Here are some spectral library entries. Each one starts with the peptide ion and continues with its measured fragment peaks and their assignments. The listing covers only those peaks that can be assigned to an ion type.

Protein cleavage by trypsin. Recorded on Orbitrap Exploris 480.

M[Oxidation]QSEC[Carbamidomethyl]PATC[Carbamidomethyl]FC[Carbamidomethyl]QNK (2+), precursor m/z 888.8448
129.10 49 <y1-H2O>;
133.04 77 <immonium C(cam)>;
147.11 25 <y1>;
212.10 73 <b2-CH4SO>;
258.09 33 <b2-H2O>;
259.07 108 <b2-NH3>;
261.15 60 <y2>;
276.10 329 <b2>;
289.10 29 <internal-C[Carbamidomethyl]Q>;
290.08 19 <internal-EC[Carbamidomethyl]>;
299.13 38 <b3-CH4SO>;
345.12 41 <b3-H2O>;
363.13 128 <b3>;
371.20 20 <y3-H2O>;
372.19 40 <y3-NH3>;
377.11 38 <internal-SEC[Carbamidomethyl]>;
389.21 27 <y3>;
430.18 35 <internal-C[Carbamidomethyl]PAT>;
474.16 72 <b4-H2O>;
492.17 84 <b4>;
549.24 153 <y4>;
577.24 22 <internal-PATC[Carbamidomethyl]F>;
624.21 19 <a5>;
652.20 56 <b5>;
696.31 112 <y5>;
737.27 29 <internal-PATC[Carbamidomethyl]FC[Carbamidomethyl]>;
839.32 29 <y6-NH3>;
856.34 198 <y6>;
957.39 207 <y7>;
1028.43 84 <y8>;
1108.45 87 <y9-NH3>;
1125.48 999 <y9>;
1268.49 54 <y10-NH3>;
1285.51 379 <y10>;
1396.53 44 <y11-H2O>;
1414.56 74 <y11>;
1484.55 24 <y12-NH3>;
1501.58 346 <y12>
P(correct): 99%